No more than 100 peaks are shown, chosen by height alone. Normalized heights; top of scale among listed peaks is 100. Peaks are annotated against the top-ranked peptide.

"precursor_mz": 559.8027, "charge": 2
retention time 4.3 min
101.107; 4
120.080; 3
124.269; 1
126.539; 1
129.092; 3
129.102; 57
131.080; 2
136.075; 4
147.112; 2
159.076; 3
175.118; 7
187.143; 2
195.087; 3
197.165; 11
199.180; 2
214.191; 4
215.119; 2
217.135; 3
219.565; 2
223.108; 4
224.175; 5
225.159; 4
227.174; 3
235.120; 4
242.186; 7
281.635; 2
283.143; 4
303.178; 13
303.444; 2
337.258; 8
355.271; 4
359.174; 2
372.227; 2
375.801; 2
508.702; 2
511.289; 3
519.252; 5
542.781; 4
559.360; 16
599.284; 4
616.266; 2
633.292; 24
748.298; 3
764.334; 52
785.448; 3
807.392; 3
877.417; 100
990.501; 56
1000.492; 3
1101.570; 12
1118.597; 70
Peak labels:
| m/z | ion |
|---|---|
| 175.118 | y1 |
| 303.178 | y2 |
| 519.252 | y4 |
| 633.292 | y5 |
| 764.334 | y6 |
| 877.417 | y7 |
| 990.501 | y8 |
| 242.186 | b2 |
| 355.271 | b3 |
| 616.266 | y5-NH3 |
| 224.175 | b2-H2O |
| 225.159 | b2-NH3 |
| 337.258 | b3-H2O |
| 101.107 | a1 |
| 214.191 | a2 |
| 1118.597 | p |
| 199.180 | internal LL-CO |
| 227.174 | internal LL |
| 359.174 | internal LMN |
Peptide: KLLMNSEQR
Probability: 99%
Mods: none
Precursor mass error: -0.5 ppm
Intensity explained: 68%
Bonds covered: 7 of 8
Precursor neutral mass: 1117.591 Da

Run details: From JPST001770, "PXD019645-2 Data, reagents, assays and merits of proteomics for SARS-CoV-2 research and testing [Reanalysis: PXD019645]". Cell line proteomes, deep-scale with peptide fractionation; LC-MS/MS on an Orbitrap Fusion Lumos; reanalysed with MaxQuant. The proteins were cleaved with trypsin. MS used: Orbitrap Fusion Lumos.